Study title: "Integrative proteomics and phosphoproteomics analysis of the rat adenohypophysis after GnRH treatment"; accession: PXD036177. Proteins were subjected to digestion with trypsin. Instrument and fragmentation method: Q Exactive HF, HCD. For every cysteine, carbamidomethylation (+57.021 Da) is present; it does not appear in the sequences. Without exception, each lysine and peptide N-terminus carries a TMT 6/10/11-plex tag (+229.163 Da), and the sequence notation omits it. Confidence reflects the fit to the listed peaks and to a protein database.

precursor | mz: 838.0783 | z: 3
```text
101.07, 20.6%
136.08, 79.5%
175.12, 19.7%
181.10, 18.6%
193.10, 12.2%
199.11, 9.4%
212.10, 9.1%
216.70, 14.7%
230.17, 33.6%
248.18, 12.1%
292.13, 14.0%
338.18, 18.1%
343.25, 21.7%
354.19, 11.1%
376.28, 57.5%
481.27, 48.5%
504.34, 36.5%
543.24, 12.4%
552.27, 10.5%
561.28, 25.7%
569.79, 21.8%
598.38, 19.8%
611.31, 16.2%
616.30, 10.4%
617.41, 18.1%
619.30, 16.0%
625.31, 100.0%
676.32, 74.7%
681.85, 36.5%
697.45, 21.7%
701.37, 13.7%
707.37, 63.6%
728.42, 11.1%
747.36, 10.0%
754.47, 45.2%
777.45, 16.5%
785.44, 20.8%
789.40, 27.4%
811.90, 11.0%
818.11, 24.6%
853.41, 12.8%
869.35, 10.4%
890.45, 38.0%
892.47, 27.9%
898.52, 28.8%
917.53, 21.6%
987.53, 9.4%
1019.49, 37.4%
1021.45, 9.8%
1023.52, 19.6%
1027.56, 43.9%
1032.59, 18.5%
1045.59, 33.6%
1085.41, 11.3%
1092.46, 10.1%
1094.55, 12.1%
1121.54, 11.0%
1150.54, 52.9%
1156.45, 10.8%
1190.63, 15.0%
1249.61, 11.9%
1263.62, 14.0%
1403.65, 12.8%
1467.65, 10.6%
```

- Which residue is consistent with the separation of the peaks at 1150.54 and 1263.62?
  The gap is 113.08, which matches leucine or isoleucine (L/I), residue mass 113.08.

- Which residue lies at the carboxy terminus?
  Arginine, R.

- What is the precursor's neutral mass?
  Using (m/z − 1.00728) × 3, the mass is 2511.213 Da.

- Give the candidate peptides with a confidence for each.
    NHPEPSTEQIMETLGGNLCR, 0.99

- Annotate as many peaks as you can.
  101.07 is imm. Q | 175.12 is y1 | 230.17 is cleaved tag | 354.19 is b4²⁺ | 481.27 is b2 | 543.24 is int. PSTEQ | 552.27 is b8-H2O²⁺ | 561.28 is b8²⁺ | 616.30 is b9-H2O²⁺ | 619.30 is y5 | 625.31 is b9²⁺ | 676.32 is y6 | 681.85 is b10²⁺ | 707.37 is b4 | 747.36 is b11²⁺ | 789.40 is y7 | 811.90 is b12²⁺ | 853.41 is b13-H2O²⁺ | 890.45 is y8 | 1019.49 is y9 | 1121.54 is b8 | 1150.54 is y10 | 1249.61 is b9 | 1263.62 is y11
Apparently also in the isolation window: IQEQGIEYQTAMDCLQK [z=3] - 376.28 is y1 | 504.34 is y2 | 728.42 is b4 | 777.45 is y4 | 785.44 is b5 | 892.47 is y5 | 898.52 is b6 | 1023.52 is y6 | 1027.56 is b7 | 1094.55 is y7 | 1190.63 is b8